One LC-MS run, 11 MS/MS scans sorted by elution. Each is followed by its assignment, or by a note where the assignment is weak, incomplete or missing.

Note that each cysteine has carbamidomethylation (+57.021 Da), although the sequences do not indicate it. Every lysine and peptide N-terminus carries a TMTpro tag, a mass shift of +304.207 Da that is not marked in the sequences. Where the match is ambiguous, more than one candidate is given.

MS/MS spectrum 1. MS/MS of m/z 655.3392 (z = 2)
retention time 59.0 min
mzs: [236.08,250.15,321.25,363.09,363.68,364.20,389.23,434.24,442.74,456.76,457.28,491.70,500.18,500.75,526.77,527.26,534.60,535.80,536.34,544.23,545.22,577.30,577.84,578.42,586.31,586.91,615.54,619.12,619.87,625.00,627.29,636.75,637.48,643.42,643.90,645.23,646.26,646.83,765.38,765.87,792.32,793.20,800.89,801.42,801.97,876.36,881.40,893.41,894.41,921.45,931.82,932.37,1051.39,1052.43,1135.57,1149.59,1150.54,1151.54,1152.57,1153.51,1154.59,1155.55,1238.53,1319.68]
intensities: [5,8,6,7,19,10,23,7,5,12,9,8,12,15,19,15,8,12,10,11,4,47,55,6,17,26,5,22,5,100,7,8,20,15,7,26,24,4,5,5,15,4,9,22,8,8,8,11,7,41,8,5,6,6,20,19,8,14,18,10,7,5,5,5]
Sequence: unidentified
Precursor neutral mass: 1308.664 Da

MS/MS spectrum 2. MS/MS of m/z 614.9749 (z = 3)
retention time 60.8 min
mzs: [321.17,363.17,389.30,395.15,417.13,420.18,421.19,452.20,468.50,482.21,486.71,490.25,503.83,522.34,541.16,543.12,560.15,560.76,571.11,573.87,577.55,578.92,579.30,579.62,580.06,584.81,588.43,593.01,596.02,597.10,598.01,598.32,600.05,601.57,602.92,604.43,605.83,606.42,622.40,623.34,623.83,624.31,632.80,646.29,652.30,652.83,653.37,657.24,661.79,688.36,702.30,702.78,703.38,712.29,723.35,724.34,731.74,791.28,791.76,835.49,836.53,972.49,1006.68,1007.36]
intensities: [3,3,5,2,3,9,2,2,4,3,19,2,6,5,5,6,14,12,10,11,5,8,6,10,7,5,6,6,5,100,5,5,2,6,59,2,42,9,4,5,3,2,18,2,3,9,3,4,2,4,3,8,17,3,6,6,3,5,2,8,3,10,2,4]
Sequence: no confident match
Precursor neutral mass: 1841.903 Da

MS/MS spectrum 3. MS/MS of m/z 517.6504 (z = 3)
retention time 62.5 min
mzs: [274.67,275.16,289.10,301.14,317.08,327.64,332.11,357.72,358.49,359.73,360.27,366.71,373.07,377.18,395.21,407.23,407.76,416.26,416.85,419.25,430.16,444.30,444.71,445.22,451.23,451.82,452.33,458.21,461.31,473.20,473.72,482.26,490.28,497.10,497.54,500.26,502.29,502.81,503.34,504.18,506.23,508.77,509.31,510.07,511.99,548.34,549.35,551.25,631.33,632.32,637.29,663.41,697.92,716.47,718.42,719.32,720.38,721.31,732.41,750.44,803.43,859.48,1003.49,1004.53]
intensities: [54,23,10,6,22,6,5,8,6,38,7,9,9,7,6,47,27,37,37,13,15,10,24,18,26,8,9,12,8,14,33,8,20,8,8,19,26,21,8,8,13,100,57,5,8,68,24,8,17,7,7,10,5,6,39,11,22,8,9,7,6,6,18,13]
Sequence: GGVITVGDPK (prob. 95%)
Molecular formula: C57[13C]14H121N13[15N]4O20 | Backbone bonds with an ion: 7 of 9 | Protein: Putative membrane protein (KY5_3706c, A0A291QB78) | Precursor neutral mass: 1549.929 Da
Fragment matches:
274.67 y2²⁺
332.11 y3²⁺
357.72 b5-H2O²⁺
366.71 b5²⁺
407.23 b6-H2O²⁺
416.26 b6²⁺
419.25 b2
444.71 b7²⁺
451.23 y1
451.82 y6-H2O²⁺
490.28 a3
500.26 b3-H2O
502.29 b8²⁺
548.34 y2
549.35 y2+i
631.33 b4
632.32 b4+i
663.41 y3
720.38 y4
721.31 y4+i
732.41 b5
1003.49 b8
1004.53 b8+i

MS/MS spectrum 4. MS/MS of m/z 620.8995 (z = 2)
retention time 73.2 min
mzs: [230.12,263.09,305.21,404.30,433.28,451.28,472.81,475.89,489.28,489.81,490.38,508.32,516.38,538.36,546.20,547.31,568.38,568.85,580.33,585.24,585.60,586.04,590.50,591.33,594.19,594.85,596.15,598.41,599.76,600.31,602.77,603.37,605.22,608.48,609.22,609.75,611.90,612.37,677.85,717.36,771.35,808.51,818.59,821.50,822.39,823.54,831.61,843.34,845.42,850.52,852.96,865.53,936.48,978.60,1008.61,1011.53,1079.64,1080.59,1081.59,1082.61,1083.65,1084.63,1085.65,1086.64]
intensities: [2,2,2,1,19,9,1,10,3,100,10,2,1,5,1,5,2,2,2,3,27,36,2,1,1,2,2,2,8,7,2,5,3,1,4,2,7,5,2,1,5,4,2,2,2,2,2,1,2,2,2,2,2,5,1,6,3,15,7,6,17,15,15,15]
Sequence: no peptide assigned
Precursor neutral mass: 1239.784 Da

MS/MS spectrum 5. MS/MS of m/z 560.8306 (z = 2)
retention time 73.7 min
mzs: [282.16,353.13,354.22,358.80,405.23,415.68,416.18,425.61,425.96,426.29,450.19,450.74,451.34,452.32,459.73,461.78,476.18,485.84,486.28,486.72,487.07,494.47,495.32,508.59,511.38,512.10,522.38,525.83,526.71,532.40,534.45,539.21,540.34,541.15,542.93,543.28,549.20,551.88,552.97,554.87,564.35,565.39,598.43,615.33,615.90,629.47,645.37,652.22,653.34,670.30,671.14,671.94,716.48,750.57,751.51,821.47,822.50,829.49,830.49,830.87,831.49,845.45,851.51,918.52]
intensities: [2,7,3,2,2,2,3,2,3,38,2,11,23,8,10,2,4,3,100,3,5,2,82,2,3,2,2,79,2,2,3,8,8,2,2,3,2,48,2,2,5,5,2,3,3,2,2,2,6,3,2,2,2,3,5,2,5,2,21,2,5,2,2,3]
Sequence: not identified
Precursor neutral mass: 1119.647 Da

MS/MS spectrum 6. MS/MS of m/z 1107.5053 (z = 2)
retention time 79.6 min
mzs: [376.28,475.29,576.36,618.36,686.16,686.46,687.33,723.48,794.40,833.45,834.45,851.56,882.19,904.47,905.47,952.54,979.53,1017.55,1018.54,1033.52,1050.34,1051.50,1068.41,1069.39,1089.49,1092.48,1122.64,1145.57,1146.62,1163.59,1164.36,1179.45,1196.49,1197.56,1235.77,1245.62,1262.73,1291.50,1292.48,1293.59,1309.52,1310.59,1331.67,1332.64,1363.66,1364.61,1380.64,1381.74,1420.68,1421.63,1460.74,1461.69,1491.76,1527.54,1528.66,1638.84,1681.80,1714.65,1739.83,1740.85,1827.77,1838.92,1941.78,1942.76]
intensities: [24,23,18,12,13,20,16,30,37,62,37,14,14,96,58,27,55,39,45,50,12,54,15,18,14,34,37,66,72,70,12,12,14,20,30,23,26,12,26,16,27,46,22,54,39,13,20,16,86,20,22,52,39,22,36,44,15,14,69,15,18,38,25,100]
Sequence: unidentified
Precursor neutral mass: 2212.996 Da

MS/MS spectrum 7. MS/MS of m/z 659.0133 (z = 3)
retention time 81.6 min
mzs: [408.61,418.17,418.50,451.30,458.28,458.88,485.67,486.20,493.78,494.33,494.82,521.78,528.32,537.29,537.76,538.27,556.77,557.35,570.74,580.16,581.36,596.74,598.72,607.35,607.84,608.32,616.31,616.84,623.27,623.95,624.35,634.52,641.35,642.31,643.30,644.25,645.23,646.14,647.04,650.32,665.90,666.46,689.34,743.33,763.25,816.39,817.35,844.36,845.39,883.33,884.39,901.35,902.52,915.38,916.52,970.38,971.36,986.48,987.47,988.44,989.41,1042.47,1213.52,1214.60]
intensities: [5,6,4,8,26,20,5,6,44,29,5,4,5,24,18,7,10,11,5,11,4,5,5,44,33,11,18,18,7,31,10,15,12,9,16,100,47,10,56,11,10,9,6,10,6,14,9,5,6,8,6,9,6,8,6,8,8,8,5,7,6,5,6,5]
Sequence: LPWDVASGTVPDEAGR selected as M+1 (prob. 90%)
Molecular formula: C81[13C]7H137N21[15N]2O28 | Backbone bonds with an ion: 8 of 15 | Precursor neutral mass: 1974.018 Da (M+1 peak)
Fragment matches:
418.17 b1
451.30 y9²⁺
493.78 b6²⁺
556.77 b8-H2O²⁺
580.16 y12²⁺
607.35 b9-H2O²⁺
616.31 b9²⁺
644.25 y6
645.23 y6+i
665.90 b10²⁺
743.33 y7
816.39 b4
817.35 b4+i
844.36 y8
901.35 y9
902.52 y9+i
915.38 b5
916.52 b5+i
970.38 y10-H2O
986.48 b6
987.47 b6+i
988.44 y10
1042.47 y11-NH3

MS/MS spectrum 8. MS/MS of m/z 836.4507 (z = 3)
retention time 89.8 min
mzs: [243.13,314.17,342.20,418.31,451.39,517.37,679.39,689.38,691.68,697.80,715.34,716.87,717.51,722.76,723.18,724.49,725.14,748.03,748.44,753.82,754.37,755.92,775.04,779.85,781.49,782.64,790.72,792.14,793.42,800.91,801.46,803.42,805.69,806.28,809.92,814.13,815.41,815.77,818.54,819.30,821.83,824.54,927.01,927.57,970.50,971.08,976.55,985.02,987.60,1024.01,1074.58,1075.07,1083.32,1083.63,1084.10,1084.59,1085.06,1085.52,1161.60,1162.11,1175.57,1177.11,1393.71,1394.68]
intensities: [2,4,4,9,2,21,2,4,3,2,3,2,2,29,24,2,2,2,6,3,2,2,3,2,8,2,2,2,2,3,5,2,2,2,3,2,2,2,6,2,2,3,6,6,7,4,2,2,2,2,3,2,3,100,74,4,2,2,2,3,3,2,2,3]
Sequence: no peptide assigned
Precursor neutral mass: 2506.330 Da

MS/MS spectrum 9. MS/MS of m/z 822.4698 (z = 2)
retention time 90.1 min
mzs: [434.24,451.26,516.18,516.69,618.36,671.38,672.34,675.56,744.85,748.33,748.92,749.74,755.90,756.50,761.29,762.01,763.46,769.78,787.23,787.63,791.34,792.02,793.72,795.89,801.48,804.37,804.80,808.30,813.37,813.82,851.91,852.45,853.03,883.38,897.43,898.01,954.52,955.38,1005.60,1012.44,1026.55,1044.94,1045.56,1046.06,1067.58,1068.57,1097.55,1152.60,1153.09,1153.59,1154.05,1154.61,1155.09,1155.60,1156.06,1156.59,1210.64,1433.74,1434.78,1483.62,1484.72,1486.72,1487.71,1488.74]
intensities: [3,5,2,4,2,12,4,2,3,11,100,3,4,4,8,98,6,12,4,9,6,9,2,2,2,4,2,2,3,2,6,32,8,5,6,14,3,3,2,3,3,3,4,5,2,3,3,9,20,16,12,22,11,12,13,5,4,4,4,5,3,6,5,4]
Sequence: none found
Precursor neutral mass: 1642.925 Da

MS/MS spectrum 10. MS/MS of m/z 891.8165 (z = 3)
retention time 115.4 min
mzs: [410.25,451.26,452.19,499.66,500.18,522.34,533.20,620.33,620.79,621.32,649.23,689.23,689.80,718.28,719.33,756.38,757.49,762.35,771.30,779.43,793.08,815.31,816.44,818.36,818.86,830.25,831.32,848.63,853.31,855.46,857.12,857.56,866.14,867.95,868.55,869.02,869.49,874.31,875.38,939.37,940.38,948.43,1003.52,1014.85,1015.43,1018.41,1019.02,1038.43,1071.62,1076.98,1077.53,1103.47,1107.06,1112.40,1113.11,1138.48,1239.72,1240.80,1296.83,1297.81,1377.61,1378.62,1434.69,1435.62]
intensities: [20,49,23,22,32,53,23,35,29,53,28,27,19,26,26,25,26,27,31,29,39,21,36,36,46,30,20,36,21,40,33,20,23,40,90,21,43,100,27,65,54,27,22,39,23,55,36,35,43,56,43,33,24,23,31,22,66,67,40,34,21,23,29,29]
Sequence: no peptide assigned
Precursor neutral mass: 2672.428 Da

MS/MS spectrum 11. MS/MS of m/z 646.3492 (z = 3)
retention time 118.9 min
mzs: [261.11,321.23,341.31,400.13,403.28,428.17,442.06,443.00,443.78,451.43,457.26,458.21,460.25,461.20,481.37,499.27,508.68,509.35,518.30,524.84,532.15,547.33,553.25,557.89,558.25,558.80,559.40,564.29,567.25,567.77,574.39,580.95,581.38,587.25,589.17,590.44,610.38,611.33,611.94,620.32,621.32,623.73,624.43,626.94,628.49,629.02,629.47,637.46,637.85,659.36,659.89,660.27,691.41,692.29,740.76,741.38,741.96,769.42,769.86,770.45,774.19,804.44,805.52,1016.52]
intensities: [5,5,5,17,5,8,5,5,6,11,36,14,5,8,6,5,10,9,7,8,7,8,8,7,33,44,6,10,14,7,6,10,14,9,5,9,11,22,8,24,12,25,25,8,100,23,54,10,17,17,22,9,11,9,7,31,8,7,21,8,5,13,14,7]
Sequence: unidentified
Precursor neutral mass: 1936.026 Da

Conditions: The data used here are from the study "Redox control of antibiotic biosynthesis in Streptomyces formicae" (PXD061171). The material is from Streptomyces formicae. The sample: material: whole-cell biomass; medium: SFM agar; time: 5 days growth. Protein digestion was performed with trypsin. Note that the data were acquired on Orbitrap Eclipse with CID fragmentation. Fragments were measured at unit resolution, so match them within 0.5 m/z.